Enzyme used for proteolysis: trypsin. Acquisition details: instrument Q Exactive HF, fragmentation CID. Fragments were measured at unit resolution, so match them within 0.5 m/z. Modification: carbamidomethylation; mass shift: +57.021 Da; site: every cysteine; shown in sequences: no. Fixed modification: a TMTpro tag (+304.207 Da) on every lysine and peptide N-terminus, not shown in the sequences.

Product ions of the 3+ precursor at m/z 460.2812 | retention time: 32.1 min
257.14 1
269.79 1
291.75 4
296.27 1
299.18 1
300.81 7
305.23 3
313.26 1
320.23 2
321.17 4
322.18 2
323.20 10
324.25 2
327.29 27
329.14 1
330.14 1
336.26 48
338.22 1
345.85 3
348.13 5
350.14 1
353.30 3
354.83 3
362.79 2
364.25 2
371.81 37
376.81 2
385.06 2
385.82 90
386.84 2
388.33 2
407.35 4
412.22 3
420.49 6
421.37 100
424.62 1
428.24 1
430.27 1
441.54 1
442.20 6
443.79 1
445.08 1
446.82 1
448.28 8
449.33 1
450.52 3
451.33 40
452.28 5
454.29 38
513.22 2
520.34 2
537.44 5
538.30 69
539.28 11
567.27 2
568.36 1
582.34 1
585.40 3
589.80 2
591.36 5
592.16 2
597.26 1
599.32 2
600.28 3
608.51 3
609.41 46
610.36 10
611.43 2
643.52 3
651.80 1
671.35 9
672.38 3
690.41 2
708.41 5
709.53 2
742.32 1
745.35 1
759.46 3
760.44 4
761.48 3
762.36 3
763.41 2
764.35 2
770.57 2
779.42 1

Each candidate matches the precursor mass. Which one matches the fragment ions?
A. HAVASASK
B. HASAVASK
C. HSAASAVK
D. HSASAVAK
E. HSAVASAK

Which one? B, HASAVASK. b and y ions with a match: 11 for A, 18 for B, 9 for C, 5 for D and 10 for E.

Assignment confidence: 99%
Annotation: 421.37 -> b6++; 385.82 -> b5++; 538.30 -> y2; 336.26 -> b4++; 609.41 -> y3; 451.33 -> y1; 454.29 -> prec-H2O+++; 327.29 -> b4-H2O++; 539.28 -> y2 isotope; 610.36 -> y3 isotope; 671.35 -> b4; 442.20 -> b1; 452.28 -> y1 isotope; 708.41 -> y4; 591.36 -> y3-H2O; 600.28 -> b3; 672.38 -> b4 isotope; 354.83 -> y4++; 513.22 -> b2; 709.53 -> y4 isotope; 592.16 -> y3-H2O isotope